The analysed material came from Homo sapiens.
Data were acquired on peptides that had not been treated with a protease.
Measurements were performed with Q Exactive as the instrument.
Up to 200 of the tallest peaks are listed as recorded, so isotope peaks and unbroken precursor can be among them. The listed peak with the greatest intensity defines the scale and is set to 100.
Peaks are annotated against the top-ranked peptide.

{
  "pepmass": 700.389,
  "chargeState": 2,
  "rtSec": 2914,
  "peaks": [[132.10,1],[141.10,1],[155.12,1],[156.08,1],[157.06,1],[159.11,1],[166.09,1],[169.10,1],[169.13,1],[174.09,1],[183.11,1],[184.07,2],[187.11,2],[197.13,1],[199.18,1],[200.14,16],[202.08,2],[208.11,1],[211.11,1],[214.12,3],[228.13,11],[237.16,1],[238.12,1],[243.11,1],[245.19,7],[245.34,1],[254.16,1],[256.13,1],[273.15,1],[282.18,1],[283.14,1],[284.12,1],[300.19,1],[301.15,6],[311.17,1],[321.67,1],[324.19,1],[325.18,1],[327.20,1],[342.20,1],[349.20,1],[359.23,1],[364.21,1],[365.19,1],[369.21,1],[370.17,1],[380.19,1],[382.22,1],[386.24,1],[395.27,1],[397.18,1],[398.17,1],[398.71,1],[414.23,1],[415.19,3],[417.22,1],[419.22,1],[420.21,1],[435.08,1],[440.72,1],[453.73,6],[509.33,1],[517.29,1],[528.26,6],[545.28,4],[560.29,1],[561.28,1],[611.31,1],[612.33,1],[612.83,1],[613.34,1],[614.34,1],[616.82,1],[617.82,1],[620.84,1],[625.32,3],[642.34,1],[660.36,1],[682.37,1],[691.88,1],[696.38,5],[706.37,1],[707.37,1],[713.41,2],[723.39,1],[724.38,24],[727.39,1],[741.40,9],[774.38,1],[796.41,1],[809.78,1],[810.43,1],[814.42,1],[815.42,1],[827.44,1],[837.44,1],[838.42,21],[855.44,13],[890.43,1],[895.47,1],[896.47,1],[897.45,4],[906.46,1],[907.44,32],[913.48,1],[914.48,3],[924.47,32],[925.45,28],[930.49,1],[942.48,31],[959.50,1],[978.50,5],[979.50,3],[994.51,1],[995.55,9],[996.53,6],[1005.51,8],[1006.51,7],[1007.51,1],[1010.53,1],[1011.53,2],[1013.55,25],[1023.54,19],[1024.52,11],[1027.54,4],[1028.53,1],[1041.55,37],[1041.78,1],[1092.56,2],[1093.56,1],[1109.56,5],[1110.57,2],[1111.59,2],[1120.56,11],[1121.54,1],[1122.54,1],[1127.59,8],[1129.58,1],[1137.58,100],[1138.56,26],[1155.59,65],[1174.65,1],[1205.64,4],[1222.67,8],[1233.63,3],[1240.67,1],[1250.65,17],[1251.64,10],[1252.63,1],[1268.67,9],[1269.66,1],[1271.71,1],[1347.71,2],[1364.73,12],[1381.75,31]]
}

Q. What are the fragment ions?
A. 132.10: y1 +L | 245.19: y2 +I | 359.23: y3 +N | 1174.65: y10 | 1271.71: y11 +P | 382.22: b3 +QPR | 545.28: b4 +Y | 642.34: b5 +P | 741.40: b6 +V | 855.44: b7 +N | 942.48: b8 +S | 1041.55: b9 +V | 1155.59: b10 +N | 1268.67: b11 +I | 342.20: y3-NH3 | 208.11: b2-H2O | 364.21: b3-H2O | 365.19: b3-NH3 | 528.26: b4-NH3 | 723.39: b6-H2O | 724.38: b6-NH3 | 837.44: b7-H2O | 838.42: b7-NH3 | 419.22: b7-H2O^2+ | 924.47: b8-H2O | 925.45: b8-NH3 | 1023.54: b9-H2O | 1024.52: b9-NH3 | 1137.58: b10-H2O | 1138.56: b10-NH3 | 517.29: a4 | 614.34: a5 | 713.41: a6 | 914.48: a8 | 1013.55: a9 | 1127.59: a10 | 1240.67: a11 | 159.11: int. SV-CO | 169.10: int. SV-H2O | 169.13: int. PV-CO | 174.09: int. NS-CO | 184.07: int. NS-H2O | 187.11: int. SV | 197.13: int. PV | 200.14: int. NI-CO | 202.08: int. NS | 214.12: int. VN | 228.13: int. NI | 254.16: int. PR | 283.14: int. VNS-H2O | 301.15: int. VNS | 311.17: int. PVN | 327.20: int. VNI | 414.23: int. SVNI | 415.19: int. NSVN | 417.22: int. PRY | 611.31: int. PVNSVN | 613.34: int. PRYPV | 727.39: int. PRYPVN

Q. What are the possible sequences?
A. QPRYPVNSVNIL (near certain)

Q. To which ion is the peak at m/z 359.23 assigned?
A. The ion y3 accounts for m/z 359.23: the last 3 residues (NIL), charge 1+.

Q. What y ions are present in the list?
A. y1, y2, y3, y10 and y11.

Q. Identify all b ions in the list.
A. b3, b4, b5, b6, b7, b8, b9, b10 and b11.

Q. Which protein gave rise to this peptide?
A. T-complex protein 1 subunit alpha (TCP1, P17987), residues 187 to 198.